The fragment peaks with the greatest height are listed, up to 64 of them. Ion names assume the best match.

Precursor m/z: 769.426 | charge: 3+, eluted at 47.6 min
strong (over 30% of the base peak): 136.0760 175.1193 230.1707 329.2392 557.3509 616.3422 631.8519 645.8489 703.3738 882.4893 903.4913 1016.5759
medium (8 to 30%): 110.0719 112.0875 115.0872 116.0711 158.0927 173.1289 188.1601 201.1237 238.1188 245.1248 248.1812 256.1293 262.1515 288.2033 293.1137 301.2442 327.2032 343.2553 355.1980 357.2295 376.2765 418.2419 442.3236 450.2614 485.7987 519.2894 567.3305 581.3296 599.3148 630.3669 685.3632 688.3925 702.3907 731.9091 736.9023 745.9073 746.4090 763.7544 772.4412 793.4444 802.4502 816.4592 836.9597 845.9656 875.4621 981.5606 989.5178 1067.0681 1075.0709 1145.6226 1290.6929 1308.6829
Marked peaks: 112.0875 imm(R-NH3), 136.0760 imm(Y), 158.0927 y1-NH3+, 173.1289 int. IS-CO, 175.1193 y1+, 201.1237 int. IS, 230.1707 cleaved tag, 238.1188 int. PTG-H2O, 245.1248 y2-NH3+, 256.1293 int. PTG, 262.1515 y2+, 293.1137 int. YE, 301.2442 a1+, 329.2392 b1+, 355.1980 int. PTGV, 357.2295 b4++, 418.2419 y4+, 442.3236 b2+, 450.2614 b6++, 519.2894 y5+, 557.3509 b3+, 581.3296 b8++, 599.3148 y6-NH3+, 616.3422 y6+, 645.8489 b9++, 685.3632 y7-H2O+, 702.3907 b10++, 703.3738 y7+, 736.9023 b11-H2O++, 745.9073 b11++, 746.4090 b11++ isotope, 763.7544 p-NH3+++, 793.4444 b12-H2O++, 802.4502 b12++, 816.4592 y8+, 836.9597 b13-H2O++, 845.9656 b13++, 875.4621 y16++, 882.4893 b6-NH3+, 903.4913 y9+, 981.5606 b7-NH3+, 989.5178 y18++, 1016.5759 y10+, 1145.6226 y11+, 1290.6929 b9+, 1308.6829 y12+
Proposed peptides:
1. [TMT6plex]-VIDREGVYEISLSPTGVSR (0.99)
Modified residues: a TMT 6/10/11-plex tag on the N-terminus
Elemental formula: C98[13C]4H169N26[15N]O33
Cleavages seen: 16 of 18
Order not fixed by the main ion series: E5-G6, G16-V17

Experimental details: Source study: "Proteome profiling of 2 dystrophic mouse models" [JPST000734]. Derived from Mus musculus. Sample details: strain: C57BL/6 background; material: tibialis anterior muscle; health: mixed: healthy and Duchenne muscular dystrophy models; time: 16 weeks of age; multiplexed genotypes: wild type, mdx, mdx52 (3 mice each); fraction: IEF fraction 63. Digestion enzyme: trypsin. The instrument in this experiment was Q Exactive; ions were fragmented by HCD.